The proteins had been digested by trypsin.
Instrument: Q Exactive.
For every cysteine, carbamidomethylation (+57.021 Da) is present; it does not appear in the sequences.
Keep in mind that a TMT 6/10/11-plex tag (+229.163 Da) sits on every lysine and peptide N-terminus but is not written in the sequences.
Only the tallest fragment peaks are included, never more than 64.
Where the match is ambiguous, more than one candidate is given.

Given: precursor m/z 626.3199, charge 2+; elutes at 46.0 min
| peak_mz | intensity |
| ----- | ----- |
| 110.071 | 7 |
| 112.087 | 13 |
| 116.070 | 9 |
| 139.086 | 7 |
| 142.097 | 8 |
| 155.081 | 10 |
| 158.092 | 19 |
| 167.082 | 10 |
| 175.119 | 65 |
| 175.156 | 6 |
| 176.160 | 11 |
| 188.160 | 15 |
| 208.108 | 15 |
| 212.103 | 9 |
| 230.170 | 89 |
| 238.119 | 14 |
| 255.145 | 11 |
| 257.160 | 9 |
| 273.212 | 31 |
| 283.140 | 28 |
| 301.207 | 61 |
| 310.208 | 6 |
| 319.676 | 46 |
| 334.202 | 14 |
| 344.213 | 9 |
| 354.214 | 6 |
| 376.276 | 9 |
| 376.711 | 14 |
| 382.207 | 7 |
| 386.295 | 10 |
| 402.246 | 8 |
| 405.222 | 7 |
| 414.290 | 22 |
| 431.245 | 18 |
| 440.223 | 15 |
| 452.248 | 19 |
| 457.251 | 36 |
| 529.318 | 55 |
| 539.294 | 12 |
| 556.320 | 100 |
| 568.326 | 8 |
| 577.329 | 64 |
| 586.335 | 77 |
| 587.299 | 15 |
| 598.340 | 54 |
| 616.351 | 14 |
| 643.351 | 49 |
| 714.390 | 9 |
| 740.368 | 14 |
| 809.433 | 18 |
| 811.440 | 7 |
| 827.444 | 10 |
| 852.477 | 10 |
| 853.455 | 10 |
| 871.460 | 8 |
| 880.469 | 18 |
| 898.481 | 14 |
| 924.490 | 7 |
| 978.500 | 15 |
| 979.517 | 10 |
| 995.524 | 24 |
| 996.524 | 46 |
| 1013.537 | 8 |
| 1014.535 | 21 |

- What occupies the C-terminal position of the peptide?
  R, that is, arginine.

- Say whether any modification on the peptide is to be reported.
  Yes, the peptide bears phosphorylation on S4.

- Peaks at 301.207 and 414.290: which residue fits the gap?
  Peak-to-peak difference 113.083; matches leucine or isoleucine (L/I), residue mass 113.084.

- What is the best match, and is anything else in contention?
  AIDS[+79.9663]PGGAVR
Assignment confidence: high

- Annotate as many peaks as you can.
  {"imm. R-NH3": 112.087, "internal PG": 155.081, "y1-NH3+": 158.092, "y1+": 175.119, "internal PGG": 212.103, "intact tag": 230.170, "y2-NH3+": 257.160, "a1+": 273.212, "internal PGGA": 283.140, "b1+": 301.207, "internal PGGAV": 382.207, "a2+": 386.295, "y4+": 402.246, "b2+": 414.290, "b3+": 529.318, "y6-NH3+": 539.294, "y6+": 556.320, "precursor-H3PO4++": 577.329, "b4-H3PO4+": 598.340, "y8-H3PO4+": 740.368, "b7-H3PO4+": 809.433, "y9-H3PO4+": 853.455, "b8-H3PO4+": 880.469}